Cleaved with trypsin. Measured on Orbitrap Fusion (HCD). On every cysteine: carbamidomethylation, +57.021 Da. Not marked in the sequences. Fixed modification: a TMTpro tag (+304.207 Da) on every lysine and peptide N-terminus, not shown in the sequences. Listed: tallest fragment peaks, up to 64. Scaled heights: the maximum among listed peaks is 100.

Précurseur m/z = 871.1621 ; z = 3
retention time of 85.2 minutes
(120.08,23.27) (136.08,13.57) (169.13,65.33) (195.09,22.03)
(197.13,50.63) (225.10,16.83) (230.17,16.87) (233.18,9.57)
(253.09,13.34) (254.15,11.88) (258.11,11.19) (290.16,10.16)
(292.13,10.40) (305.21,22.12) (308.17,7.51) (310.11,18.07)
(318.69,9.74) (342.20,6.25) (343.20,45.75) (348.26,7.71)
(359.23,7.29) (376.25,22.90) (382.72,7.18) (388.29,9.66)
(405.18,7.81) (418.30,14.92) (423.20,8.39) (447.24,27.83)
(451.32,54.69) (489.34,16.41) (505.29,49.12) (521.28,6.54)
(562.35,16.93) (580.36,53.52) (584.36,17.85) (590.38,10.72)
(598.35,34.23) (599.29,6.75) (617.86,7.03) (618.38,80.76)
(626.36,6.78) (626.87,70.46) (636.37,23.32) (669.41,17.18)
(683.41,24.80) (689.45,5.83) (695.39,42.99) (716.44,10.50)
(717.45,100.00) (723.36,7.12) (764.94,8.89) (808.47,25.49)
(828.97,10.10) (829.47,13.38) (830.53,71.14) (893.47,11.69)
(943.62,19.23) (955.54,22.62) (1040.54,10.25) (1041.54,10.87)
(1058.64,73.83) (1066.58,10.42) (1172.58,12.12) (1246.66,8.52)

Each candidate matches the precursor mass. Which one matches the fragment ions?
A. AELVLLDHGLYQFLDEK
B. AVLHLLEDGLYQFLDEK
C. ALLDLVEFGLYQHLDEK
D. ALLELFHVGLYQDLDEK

AELVLLDHGLYQFLDEK, choice A. Tally of matched b and y ions: 18 for A, 12 for B, 9 for C and 6 for D.

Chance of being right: 0.99
Assigned peaks:
y1	451.32
y2	580.36
y3	695.39
y4	808.47
y5	955.54
y7	1246.66
b1	376.25
b2	505.29
b3	618.38
b4	717.45
b5	830.53
b6	943.62
b7	1058.64
b8²⁺	598.35
b9²⁺	626.87
b10²⁺	683.41
b11²⁺	764.94
b12²⁺	828.97
y2-H2O	562.35
y6-NH3	1066.58
b9-H2O²⁺	617.86
a1	348.26
a3	590.38
a4	689.45
int HG	195.09
int DH-CO	225.10
int DH	253.09
int YQ	292.13
int HGL	308.17
int DHG	310.11
int ELV	342.20
int LDHG	423.20
imm F	120.08
imm Y	136.08
intact tag	305.21
b12²⁺ 13C	829.47